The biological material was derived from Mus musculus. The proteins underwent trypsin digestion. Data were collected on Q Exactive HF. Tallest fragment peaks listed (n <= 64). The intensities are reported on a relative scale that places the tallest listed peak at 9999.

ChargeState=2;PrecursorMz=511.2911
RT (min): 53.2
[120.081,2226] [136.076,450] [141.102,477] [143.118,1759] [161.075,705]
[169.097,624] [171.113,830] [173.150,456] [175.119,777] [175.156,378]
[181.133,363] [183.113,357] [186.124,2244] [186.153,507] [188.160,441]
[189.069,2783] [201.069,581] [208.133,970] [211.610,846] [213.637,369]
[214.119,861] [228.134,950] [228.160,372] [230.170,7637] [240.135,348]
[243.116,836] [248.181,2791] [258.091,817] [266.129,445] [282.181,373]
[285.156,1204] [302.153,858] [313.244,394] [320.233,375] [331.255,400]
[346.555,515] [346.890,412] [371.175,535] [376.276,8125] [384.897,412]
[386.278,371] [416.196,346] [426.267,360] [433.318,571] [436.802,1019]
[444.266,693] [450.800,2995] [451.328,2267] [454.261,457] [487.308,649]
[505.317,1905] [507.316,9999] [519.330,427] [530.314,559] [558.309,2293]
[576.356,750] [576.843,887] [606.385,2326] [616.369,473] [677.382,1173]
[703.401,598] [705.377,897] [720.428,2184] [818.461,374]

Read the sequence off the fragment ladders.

A neutral mass of 1020.568 Da follows from the precursor at m/z 511.2911 with charge 2+.

y series | from C-terminus | start H2O + H+ (19.018):
y1 376.276: +357.258 = K(+229.16)
y2 507.316: +131.040 = M
y3 606.385: +99.069 = V
y4 720.428: +114.043 = N
From the last y ion to the whole peptide (MH+): 301.15 = a gap, left open

We read the b series from the N-terminus, starting from a proton (1.007):
b2 189.069: +188.062 = possibly G + M, or S + T
b3 302.153: +113.084 = L/I
b4 416.196: +114.043 = N
From: last b ion; to: whole peptide (MH+ - H2O); difference: 587.37 = a gap, left open

Result: [188.062]LNVMK[TMT6plex], incomplete where a mass is shown. I and L are not distinguished.

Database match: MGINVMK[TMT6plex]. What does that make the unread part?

Gap 188.062 -> MG (188.062)
Peptide mass: 1020.566 Da (calculated).

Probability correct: 98%
Interpreted peaks: 161.075 is a2; 189.069 is b2; 230.170 is intact tag; 285.156 is internal-GIN; 302.153 is b3; 376.276 is y1; 416.196 is b4; 507.316 is y2; 606.385 is y3; 703.401 is y4-NH3; 720.428 is y4